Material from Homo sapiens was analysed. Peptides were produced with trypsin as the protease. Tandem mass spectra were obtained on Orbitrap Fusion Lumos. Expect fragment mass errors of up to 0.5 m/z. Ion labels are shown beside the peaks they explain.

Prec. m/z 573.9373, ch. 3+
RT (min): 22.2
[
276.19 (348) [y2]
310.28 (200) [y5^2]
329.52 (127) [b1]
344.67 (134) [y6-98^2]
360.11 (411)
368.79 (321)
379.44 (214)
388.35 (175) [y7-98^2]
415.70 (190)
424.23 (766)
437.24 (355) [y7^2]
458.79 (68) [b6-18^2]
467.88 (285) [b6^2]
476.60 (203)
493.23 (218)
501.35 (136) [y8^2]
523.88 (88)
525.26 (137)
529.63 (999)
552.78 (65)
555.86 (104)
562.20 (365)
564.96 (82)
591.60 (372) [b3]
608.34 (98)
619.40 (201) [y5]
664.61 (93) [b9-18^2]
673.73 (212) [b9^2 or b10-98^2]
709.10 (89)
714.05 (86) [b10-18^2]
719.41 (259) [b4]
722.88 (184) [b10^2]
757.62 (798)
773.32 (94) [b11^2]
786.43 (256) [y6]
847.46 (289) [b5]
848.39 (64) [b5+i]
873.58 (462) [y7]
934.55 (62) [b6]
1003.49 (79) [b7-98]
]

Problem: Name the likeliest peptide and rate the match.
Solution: (tmt)-VFDQQSS(ph)PM(ox)VTR
Confidence: firm, 99%

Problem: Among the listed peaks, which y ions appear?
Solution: y2, y5, y6, y7 and y8.